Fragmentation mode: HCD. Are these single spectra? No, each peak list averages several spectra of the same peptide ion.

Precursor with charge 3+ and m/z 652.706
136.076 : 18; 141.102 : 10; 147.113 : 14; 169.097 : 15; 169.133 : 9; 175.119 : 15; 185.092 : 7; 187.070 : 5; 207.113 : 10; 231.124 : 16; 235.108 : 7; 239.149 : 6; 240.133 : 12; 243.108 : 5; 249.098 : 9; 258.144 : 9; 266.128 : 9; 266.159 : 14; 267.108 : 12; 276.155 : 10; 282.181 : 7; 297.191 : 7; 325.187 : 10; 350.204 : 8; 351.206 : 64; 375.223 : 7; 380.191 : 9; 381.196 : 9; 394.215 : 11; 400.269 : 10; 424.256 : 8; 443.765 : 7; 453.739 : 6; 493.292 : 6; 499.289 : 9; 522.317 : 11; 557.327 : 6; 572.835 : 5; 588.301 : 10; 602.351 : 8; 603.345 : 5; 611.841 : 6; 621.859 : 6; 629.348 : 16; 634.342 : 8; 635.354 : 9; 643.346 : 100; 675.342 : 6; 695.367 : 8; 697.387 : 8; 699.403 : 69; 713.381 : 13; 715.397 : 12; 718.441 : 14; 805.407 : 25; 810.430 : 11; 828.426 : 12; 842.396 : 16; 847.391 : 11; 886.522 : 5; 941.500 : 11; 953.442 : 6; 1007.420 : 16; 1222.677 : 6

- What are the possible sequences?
  KHQKPVPALNQPG(+15.99)GIVEK
Probability: 0.99

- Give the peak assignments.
  351.21 (b6-NH3^2) | 718.44 (b6) | 266.16 (b2) | 147.11 (y1) | 715.40 (y7) | 394.22 (b3) | 522.32 (b4) | 276.16 (y2) | 258.14 (y2-H2O) | 697.39 (y7-H2O) | 375.22 (y3) | 282.18 (internal PAL) | 443.77 (b8^2) | 557.33 (b10^2) | 886.52 (b8)

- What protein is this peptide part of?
  Large ribosomal subunit protein uL24 (rplX, P60624), residues 44 to 61.

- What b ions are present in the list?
  b2, b3, b4, b6, b8 and b10.